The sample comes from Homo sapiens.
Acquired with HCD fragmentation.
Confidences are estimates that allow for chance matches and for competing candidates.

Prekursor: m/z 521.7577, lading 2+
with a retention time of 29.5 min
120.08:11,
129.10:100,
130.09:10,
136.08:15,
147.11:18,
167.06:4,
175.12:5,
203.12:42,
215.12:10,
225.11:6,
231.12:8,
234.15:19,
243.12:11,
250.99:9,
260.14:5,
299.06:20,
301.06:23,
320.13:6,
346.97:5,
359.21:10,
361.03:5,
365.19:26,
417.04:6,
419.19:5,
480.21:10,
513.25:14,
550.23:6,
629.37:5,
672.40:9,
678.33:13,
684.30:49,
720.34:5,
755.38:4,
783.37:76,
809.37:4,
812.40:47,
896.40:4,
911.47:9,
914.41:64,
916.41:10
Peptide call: KMVGFDMSK, very high, 99%
PTMs: none
Error: +2.0 ppm
Explained intensity: 72%
Backbone bonds with an ion: 7 of 8
From protein: Sterol carrier protein 2 (SCP2, P22307)
Taxon: Homo sapiens
Observed mass: 1041.501 Da
Stretches of unproven order: G4-F5
Ions assigned: [(147.11, "y1"), (234.15, "y2"), (365.19, "y3"), (480.21, "y4"), (684.30, "y6"), (783.37, "y7"), (914.41, "y8"), (260.14, "b2"), (359.21, "b3"), (678.33, "b6"), (809.37, "b7"), (896.40, "b8"), (129.10, "y1-H2O"), (130.09, "y1-NH3"), (243.12, "b2-NH3"), (513.25, "precursor-NH3^2"), (203.12, "int(MV-CO)"), (231.12, "int(MV)"), (320.13, "int(GFD)"), (419.19, "int(VGFD)"), (120.08, "immonium F")]